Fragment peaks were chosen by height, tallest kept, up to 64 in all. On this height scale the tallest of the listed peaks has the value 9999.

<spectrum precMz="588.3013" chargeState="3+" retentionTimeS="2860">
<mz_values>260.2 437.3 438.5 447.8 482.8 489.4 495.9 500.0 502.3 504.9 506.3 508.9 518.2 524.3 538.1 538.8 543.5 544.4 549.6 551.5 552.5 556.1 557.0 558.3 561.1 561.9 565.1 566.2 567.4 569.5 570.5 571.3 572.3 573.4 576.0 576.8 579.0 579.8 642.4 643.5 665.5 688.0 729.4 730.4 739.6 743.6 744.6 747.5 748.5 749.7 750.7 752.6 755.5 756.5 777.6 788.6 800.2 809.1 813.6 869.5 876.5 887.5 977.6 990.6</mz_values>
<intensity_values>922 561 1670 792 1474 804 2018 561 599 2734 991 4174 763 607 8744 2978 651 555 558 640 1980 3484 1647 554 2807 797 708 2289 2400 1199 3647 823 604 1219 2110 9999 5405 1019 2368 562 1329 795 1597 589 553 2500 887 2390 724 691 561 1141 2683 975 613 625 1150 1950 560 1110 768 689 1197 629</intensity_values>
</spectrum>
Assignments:
* 579.0 = b11-H2O 2+
* 508.9 = b9 2+
* 504.9 = y9 2+
* 755.5 = b7
* 743.6 = b14-H2O 2+
* 747.5 = y7
* 642.4 = b6
* 495.9 = y9-H2O 2+
* 552.5 = y10-H2O 2+
* 809.1 = b15 2+ or y15-H2O 2+
* 729.4 = y7-H2O
* 800.2 = b15-H2O 2+
* 752.6 = b14 2+ or y14-H2O 2+
* 869.5 = b8
* 756.5 = b7 13C
* 260.2 = y2
* 688.0 = b13 2+
* 447.8 = y8 2+
* 876.5 = y8-H2O
* 518.2 = y4
* 748.5 = y7 13C
* 543.5 = b5
* 990.6 = y9-H2O
* 643.5 = b6 13C
Best candidate: KLADDVLNM[Oxidation]GTAEEIK
Est. probability: 0.99
Modified residues: oxidation on M9 | Error: +0.1 ppm | Bond coverage: 8 of 15 | Protein match: Phosphoenolpyruvate-protein phosphotransferase (ptsI, Q183J1) | Residues: 546-561 | Taxon: Clostridioides difficile | Observed mass: 1761.882 Da | Stretches of unproven order: K1-D5, G10-A12, I15-K16

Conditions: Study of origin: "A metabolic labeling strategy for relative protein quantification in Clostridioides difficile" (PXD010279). Material from Clostridioides difficile 630 was analysed. Conditions of this sample: strain: 630Δerm; material: cells; extract: cytosolic protein fraction; medium: brain heart infusion (BHI) complex medium; time: early stationary phase; internal standard: 15N-labelled cells grown on 15N-CDCM. The protease used was trypsin. Tandem mass spectra were obtained on LTQ Orbitrap Velos by means of CID fragmentation. Fragment m/z values are accurate only to about 0.5.